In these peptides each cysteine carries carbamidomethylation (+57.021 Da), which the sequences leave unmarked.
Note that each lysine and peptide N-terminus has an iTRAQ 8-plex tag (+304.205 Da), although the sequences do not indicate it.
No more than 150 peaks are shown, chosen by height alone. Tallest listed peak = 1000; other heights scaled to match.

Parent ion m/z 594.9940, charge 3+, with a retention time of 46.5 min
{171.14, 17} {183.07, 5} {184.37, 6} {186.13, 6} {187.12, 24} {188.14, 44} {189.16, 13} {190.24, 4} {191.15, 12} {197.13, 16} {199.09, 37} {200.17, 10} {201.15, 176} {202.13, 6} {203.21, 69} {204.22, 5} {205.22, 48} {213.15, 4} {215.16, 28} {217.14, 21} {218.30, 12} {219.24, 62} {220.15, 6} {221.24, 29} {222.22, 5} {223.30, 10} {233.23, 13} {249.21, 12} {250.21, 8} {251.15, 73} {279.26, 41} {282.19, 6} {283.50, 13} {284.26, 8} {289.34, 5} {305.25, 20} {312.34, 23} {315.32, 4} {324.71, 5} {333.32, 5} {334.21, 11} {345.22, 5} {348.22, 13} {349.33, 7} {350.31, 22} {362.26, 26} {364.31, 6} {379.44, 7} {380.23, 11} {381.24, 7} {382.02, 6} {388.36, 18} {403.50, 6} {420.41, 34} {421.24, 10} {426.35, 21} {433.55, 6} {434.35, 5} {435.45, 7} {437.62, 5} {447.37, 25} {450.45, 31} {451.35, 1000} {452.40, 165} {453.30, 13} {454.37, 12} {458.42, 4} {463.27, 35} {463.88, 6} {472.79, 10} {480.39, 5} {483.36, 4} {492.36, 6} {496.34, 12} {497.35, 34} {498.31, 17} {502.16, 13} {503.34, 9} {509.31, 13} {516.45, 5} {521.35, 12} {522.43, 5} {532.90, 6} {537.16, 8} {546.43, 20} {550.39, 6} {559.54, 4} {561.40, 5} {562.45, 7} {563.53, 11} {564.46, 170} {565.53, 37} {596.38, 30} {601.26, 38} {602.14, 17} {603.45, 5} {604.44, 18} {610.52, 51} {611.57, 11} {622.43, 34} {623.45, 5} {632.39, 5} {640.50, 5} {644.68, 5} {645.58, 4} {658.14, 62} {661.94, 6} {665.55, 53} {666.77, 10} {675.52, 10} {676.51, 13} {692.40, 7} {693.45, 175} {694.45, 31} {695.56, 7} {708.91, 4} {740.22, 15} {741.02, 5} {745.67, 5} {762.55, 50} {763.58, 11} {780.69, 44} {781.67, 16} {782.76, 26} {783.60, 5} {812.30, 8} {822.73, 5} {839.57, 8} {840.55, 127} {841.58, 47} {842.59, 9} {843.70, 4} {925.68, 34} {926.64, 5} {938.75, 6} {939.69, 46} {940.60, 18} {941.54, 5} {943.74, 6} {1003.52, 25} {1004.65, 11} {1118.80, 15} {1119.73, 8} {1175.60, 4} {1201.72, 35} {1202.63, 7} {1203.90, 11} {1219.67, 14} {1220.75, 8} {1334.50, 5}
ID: DTTAFYDTLK (99%)
Chemical formula: C67[13C]14H127N17[15N]2O25
Calculated mass: 1781.9661 Da
Explained intensity: 52%
Cleavages seen: 8 of 9
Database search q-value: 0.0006
Order not shown by the fragments: none
Assignments: 451.35 -> y(1), 693.45 -> b(4), 564.46 -> y(2), 452.40 -> y(1)+i, 840.55 -> b(5), 665.55 -> y(3), 610.52 -> b(8)^2, 762.55 -> y(4)-18, 841.58 -> b(5)+i, 780.69 -> y(4), 565.53 -> y(2)+i, 1201.72 -> b(8)-18, 420.41 -> b(1), 622.43 -> b(3), 694.45 -> b(4)+i, 1003.52 -> b(6), 781.67 -> y(4)+i, 763.58 -> y(4)-18+i, 1004.65 -> b(6)+i, 421.24 -> b(1)+i, 1202.63 -> b(8)-18+i, 623.45 -> b(3)+i

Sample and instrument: The origin of the sample is Rattus rattus. Sample details: material: INS-1E insulinoma cells; strain: INS-1E. Enzyme: trypsin. The measurements used LTQ Orbitrap Velos as the mass spectrometer and CID for fragmentation. The fragment scans are low resolution (about ±0.5 m/z).